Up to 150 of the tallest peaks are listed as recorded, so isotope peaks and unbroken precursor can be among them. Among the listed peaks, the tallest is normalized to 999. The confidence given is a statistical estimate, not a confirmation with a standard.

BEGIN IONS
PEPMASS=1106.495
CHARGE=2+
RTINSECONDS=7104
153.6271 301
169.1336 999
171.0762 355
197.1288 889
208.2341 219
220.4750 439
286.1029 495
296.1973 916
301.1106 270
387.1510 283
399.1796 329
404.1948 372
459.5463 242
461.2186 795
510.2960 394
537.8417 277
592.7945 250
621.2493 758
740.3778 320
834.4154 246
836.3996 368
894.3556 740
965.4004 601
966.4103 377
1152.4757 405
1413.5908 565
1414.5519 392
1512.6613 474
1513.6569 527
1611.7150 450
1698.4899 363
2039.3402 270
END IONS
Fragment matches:
404.1948,y3 +PC[Carbamidomethyl]K
461.2186,y4 +G
621.2493,y5 +C[Carbamidomethyl]
894.3556,y7 +SW
965.4004,y8 +A
1413.5908,y11 +DFW
1512.6613,y12 +V
1611.7150,y13 +V
286.1029,b3-H2O
387.1510,b4-H2O
296.1973,int. PVV
510.2960,int. PVVVD
966.4103,y8 iso1
1513.6569,y12 iso1
Call: ESSTPVVVDFWASWC[Carbamidomethyl]GPC[Carbamidomethyl]K, fairly high, 90%
Modifications: carbamidomethylation on C15 and carbamidomethylation on C18; Theoretical neutral mass: 2210.9765 Da; Cleavages seen: 8 of 18; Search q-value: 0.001; Precursor neutral mass: 2210.975 Da; Order not fixed by the main ion series: E1-V6, D9-W11, S13-W14, P17-K19

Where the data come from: Sample details: organism: Clostridium kluyveri-dominated enrichment culture; material: cell pellet; medium: mineral medium. The peptides result from digestion with trypsin. Which instrument and fragmentation? Q Exactive and HCD.